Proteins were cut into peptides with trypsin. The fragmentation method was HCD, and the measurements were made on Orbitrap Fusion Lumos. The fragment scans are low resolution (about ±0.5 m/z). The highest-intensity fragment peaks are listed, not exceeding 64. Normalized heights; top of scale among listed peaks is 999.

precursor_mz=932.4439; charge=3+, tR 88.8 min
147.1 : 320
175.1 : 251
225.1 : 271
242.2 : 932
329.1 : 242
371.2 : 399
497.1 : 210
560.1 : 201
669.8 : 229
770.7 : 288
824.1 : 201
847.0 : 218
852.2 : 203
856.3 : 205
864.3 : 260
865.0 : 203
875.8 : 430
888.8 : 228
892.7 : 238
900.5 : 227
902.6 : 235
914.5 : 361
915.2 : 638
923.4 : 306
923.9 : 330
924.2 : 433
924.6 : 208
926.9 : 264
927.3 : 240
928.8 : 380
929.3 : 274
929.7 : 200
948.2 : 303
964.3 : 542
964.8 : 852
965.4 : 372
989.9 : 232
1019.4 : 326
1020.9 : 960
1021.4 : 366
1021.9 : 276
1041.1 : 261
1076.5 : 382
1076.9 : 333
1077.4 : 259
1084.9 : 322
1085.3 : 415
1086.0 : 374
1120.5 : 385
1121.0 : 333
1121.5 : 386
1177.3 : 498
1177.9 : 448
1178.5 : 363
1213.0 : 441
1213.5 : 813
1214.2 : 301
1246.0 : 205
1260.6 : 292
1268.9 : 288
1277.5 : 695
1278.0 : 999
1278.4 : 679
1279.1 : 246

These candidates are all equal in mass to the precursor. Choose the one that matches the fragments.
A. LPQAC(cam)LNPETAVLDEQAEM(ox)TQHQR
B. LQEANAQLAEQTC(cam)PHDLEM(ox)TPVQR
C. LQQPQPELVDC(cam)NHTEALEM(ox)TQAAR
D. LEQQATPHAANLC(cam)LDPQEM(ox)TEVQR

B = LQEANAQLAEQTC(cam)PHDLEM(ox)TPVQR.

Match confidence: 0.99
Ion assignments: 175.1 y1; 225.1 b2-NH3; 242.2 b2; 371.2 b3; 669.8 y11++; 852.2 y22+++; 864.3 y14++; 926.9 precursor-H2O+++; 928.8 y15++; 964.8 y16++; 1020.9 y17++; 1085.3 y18++; 1120.5 y19++; 1177.3 y20++; 1213.5 y21++; 1278.0 y22++